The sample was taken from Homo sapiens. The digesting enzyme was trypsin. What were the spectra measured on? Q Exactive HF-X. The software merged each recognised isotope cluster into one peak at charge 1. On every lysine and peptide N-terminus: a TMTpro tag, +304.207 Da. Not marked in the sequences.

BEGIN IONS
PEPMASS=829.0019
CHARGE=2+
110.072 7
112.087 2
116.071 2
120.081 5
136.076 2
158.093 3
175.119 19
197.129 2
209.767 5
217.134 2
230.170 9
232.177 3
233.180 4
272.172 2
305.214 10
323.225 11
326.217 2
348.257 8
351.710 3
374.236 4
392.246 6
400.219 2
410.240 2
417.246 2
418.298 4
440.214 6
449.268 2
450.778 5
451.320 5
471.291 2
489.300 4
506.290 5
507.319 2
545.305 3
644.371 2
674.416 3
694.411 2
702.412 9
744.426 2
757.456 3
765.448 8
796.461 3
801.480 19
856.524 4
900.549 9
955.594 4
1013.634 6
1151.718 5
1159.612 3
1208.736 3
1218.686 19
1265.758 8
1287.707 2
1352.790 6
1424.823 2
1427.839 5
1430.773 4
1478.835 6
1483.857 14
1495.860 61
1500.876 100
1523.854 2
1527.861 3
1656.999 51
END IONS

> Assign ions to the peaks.
1656.999  precursor
801.480  b6
175.119  y1
305.214  whole tag
702.412  b5
900.549  b7
1265.758  y12
392.246  b1
1013.634  b8
1151.718  y10
506.290  b3
955.594  y8
856.524  y7
1208.736  y11
757.456  y6
158.093  y1-17
674.416  a5
545.305  y4
449.268  b2
417.246  y3
644.371  y5
112.087  immonium R-17
400.219  y3-17

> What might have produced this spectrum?
#1 SGGPVVVLVQLER, 99%

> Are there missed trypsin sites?
Zero.

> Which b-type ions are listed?
b1, b2, b3, b5, b6, b7 and b8.

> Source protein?
U5 small nuclear ribonucleoprotein 200 kDa helicase (SNRNP200, O75643), residues 2031 to 2043.

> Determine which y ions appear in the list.
y1, y3, y4, y5, y6, y7, y8, y10, y11 and y12.